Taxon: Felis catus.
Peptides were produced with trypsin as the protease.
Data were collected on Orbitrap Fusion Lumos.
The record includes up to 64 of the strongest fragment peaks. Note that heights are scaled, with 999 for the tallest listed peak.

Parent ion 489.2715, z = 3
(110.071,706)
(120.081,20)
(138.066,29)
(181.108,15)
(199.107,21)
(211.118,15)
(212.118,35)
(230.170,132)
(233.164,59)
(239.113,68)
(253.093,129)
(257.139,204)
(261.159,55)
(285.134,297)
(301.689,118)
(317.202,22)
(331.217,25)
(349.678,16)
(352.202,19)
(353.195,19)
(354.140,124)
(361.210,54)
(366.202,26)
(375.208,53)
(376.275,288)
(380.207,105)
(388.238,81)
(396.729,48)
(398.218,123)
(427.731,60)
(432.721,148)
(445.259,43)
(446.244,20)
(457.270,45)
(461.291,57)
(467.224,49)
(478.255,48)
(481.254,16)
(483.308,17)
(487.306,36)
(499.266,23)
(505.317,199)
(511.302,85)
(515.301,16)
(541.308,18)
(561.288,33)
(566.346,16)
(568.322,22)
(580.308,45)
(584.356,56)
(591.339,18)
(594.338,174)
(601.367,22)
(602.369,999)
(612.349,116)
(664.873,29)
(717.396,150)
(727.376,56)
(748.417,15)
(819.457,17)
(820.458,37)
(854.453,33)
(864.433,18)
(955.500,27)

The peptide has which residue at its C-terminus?
K = lysine.

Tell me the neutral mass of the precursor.
1464.793 Da, which is the difference m/z − 1.00728 multiplied by 3.

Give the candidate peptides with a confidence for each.
1. HFIITHDPEK(+229.16), probability 0.99

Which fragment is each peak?
110.071: imm. H | 120.081: imm. F | 211.118: int(TH-CO) | 230.170: tag ion | 233.164: int(FI-CO) | 239.113: int(TH) | 253.093: int(HD) | 257.139: a(2)+ | 261.159: int(FI) | 285.134: b(2)+ | 301.689: y(3)++ | 354.140: int(THD) | 366.202: b(6)-H2O++ | 375.208: b(6)++ | 376.275: y(1)+ | 380.207: b(3)-H2O+ | 398.218: b(3)+ | 427.731: y(5)++ | 432.721: b(7)++ | 467.224: int(ITHD) | 478.255: y(6)++ | 483.308: a(4)+ | 487.306: y(2)-H2O+ | 505.317: y(2)+ | 511.302: b(4)+ | 584.356: y(3)-H2O+ | 591.339: y(8)++ | 594.338: b(5)-H2O+ | 602.369: y(3)+ | 612.349: b(5)+ | 664.873: y(9)++ | 717.396: y(4)+ | 854.453: y(5)+ | 864.433: b(7)+ | 955.500: y(6)+

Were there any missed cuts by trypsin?
It has none.

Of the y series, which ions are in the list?
y1, y2, y3, y4, y5, y6, y8 and y9.